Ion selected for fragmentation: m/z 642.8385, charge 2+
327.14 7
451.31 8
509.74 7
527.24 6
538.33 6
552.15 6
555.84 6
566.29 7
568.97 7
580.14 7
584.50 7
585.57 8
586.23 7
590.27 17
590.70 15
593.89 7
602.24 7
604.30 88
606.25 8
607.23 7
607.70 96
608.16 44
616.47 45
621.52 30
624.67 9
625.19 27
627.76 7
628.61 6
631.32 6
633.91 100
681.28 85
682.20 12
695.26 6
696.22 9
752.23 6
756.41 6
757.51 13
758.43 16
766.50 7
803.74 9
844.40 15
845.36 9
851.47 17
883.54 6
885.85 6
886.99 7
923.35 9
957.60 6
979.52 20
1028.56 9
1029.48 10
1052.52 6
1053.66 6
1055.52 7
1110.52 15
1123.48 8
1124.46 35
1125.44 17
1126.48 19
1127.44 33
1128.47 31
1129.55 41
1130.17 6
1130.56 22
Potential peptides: {"[TMTpro]-GGFDAVQMR": "secure, 99%"}
Share of listed intensity explained: 32%; Bond coverage: 7 of 8; From protein: Transcriptional regulator, TetR family (KY5_2384, A0A291Q721); Location: 37-45; Order not fixed by the main ion series: G2-F3
Assigned peaks: {"a3": 538.33, "b3": 566.29, "y5": 604.30, "precursor-H2O²⁺": 633.91, "b4": 681.28, "b4 13C": 682.20, "b5": 752.23, "b6": 851.47, "y8": 923.35, "b7": 979.52, "b8": 1110.52}

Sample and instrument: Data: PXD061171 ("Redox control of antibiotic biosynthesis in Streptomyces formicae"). Sampled organism(s): Streptomyces formicae. Sample conditions: material: whole-cell biomass; medium: SFM agar; time: 5 days growth. Enzyme: trypsin. The instrument was Orbitrap Eclipse, and the fragmentation method was CID. Fragment m/z values are accurate only to about 0.5.